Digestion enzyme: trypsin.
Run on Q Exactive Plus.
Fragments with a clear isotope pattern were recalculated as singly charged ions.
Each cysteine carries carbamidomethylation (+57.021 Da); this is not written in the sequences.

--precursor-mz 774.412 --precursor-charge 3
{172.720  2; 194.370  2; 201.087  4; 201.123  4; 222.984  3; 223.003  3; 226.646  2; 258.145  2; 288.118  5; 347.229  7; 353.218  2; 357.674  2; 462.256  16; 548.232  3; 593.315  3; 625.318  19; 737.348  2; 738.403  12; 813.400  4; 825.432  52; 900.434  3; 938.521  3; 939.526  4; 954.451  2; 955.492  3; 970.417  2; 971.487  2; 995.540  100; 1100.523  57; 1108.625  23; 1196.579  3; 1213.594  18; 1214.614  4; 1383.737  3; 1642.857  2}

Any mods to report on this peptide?
No.

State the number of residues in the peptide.
21 residues in total.

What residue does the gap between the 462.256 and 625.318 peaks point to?
The distance between the peaks is 163.062, which fits the residue mass of tyrosine (Y), 163.063.

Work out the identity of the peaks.
y3 +SIK at 347.229; y4 +D at 462.256; y5 +Y at 625.318; y6 +L at 738.403; y7 +S at 825.432; y8 +I at 938.521; y9 +G at 995.540; y10 +L at 1108.625; b2 +EK at 258.145; b6^2 at 357.674; b7 +V at 813.400; b8 +S at 900.434; b9 +A at 971.487; b10 +E at 1100.523; b11 +I at 1213.594; b9-17 at 954.451; b11-17 at 1196.579; internal-AE at 201.087; internal-IS at 201.123; internal-SAE at 288.118

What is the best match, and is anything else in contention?
EKVNENVSAEILGISLYDSIK, 98%

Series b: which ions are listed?
b2, b6, b7, b8, b9, b10 and b11.

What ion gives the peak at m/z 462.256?
The peak at m/z 462.256 comes from y4, that is, the last 4 residues (DSIK), charge 1+.

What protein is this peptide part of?
Putative adenylate kinase (NVIE_022570, A0A060HIW5), residues 117 to 137.

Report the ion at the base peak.
Assignment for m/z 995.540: y9, i.e. the last 9 residues (GISLYDSIK), charge 1+.